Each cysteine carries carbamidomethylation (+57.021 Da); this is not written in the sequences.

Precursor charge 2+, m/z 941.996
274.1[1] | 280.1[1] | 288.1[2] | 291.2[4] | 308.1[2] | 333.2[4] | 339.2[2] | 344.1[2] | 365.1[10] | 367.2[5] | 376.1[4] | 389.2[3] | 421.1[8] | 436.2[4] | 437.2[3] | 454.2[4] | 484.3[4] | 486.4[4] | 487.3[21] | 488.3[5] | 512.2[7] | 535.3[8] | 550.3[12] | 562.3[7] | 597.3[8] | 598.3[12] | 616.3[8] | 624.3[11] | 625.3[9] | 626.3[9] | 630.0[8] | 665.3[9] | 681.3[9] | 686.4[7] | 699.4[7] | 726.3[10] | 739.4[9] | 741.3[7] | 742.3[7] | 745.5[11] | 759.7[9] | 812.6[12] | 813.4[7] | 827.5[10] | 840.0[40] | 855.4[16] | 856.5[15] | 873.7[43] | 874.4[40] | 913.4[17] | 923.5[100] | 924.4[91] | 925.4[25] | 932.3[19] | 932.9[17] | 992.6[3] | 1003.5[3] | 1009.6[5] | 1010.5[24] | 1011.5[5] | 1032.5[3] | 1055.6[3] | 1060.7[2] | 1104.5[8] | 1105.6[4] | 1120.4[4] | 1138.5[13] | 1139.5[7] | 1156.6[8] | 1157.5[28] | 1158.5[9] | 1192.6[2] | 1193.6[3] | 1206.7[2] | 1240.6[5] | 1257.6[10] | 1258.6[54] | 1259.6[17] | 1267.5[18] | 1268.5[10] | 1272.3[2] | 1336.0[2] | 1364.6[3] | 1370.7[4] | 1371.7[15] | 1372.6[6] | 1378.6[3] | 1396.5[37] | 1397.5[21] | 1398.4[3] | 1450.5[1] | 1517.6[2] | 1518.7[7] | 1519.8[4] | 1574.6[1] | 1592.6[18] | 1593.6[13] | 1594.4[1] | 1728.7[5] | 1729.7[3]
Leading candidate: GFCFITFK[Label:13C(6)15N(2)]EEEPVK[Label:13C(6)15N(2)]K[Label:13C(6)15N(2)] - 99%
Modifications: a heavy SILAC label on K8, a heavy SILAC label on K14 and a heavy SILAC label on K15
Elemental formula: C69[13C]18H131N13[15N]6O24S
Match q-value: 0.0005
Residues the ladder does not order: P12-V13
Assignments: 274.1 (y2-NH3), 291.2 (y2), 365.1 (b3), 487.3 (y4), 488.3 (y4 isotope), 512.2 (b4), 598.3 (y5-H2O), 616.3 (y5), 630.0 (y10^2+), 686.4 (y11^2+), 726.3 (b6), 745.5 (y6), 759.7 (y12^2+), 840.0 (y13^2+), 855.4 (b7-H2O), 874.4 (y7), 913.4 (y14^2+), 932.9 (precursor-H2O^2+), 992.6 (y8-H2O), 1010.5 (y8), 1011.5 (y8 isotope), 1120.4 (b9-H2O), 1138.5 (b9), 1157.5 (y9), 1158.5 (y9 isotope), 1240.6 (y10-H2O), 1258.6 (y10), 1259.6 (y10 isotope), 1267.5 (b10), 1268.5 (b10 isotope), 1371.7 (y11), 1372.6 (y11 isotope), 1378.6 (b11-H2O), 1396.5 (b11), 1397.5 (b11 isotope), 1518.7 (y12), 1519.8 (y12 isotope), 1574.6 (b13-H2O), 1592.6 (b13), 1593.6 (b13 isotope), 1728.7 (b14), 1729.7 (b14 isotope)

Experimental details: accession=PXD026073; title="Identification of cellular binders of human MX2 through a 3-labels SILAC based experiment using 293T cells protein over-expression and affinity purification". The sample was taken from Homo sapiens. Experimental condition: strain: 293T; material: cell lysate; extract: streptavidin affinity purification. Digest: trypsin. MS instrument: LTQ Orbitrap Velos. Fragments were measured at unit resolution, so match them within 0.5 m/z.